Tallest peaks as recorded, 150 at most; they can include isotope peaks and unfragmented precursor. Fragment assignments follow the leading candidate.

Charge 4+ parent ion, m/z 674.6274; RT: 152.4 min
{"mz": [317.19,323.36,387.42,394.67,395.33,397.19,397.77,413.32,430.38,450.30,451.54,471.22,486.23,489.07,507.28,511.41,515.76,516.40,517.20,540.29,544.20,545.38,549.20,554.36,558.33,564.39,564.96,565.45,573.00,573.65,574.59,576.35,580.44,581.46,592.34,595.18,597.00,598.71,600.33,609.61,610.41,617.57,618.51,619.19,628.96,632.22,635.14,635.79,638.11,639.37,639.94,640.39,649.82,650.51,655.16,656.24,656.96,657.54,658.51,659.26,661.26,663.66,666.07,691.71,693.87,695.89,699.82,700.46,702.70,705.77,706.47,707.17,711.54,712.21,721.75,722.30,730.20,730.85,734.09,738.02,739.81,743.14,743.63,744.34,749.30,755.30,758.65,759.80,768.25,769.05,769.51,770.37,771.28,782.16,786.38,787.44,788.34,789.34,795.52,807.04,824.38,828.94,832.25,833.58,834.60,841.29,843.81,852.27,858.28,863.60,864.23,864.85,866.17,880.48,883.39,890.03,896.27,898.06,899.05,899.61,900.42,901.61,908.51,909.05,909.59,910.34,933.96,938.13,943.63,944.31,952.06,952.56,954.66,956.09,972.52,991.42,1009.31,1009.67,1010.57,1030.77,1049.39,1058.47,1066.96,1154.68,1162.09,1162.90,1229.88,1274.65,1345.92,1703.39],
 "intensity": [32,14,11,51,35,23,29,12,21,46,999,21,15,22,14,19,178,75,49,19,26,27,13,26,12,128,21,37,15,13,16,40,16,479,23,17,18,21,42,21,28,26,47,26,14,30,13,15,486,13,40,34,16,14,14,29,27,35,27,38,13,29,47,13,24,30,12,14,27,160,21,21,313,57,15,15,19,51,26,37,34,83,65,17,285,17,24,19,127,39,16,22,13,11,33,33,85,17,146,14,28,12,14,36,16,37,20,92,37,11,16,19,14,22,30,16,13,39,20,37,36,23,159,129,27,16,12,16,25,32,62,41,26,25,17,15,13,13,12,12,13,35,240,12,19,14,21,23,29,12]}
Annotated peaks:
451.54 y1 +K(+304.21)
564.39 y2 +L
880.48 y5 +SND
711.54 y10++
768.25 y11++ +L
833.58 y12++ +M
898.06 y13++ +E
954.66 y14++ +I
576.35 b3 +(+304.21)-GVD
788.34 b5 +VI
515.76 b7++ +IE
581.46 b8++ +M
1274.65 b9 +L
638.11 b9++
1345.92 b10 +A
852.27 b13++ +NEN
908.51 b14++ +L
952.06 b15++ +S
1066.96 b17++ +ND
789.34 b5 13C
Possible identities:
- (+304.21)-GVDVIIEMLANENLSNDLK(+304.21), probability 0.99
Mods: a TMTpro tag on the N-terminus and a TMTpro tag on K19 | Monoisotopic mass: 2694.4759 Da | Mass error: +1.7 ppm | Backbone bonds with an ion: 12 of 18 | From protein: Quinone oxidoreductase (Cryz, P47199) | Position in protein: 219-237 | Species: Mus musculus | Precursor neutral mass: 2694.480 Da | Order taken from the database: G1-D3, V4-I5, N11-N13, N16-D17

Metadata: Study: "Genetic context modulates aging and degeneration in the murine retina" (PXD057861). Taxonomy: Mus musculus. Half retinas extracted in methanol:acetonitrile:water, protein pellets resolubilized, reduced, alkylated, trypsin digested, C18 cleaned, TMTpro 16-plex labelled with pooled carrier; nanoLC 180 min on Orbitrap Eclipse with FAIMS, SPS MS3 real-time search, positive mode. Conditions of this sample: material: retina; mixed conditions: nine mouse strains at 4, 12 and 18 months, both sexes, plus pooled carrier channel. Protease used: trypsin. Instrument used: Orbitrap Eclipse. Fragmentation used: CID. Fragment masses are of low resolution, good to about 0.5 m/z.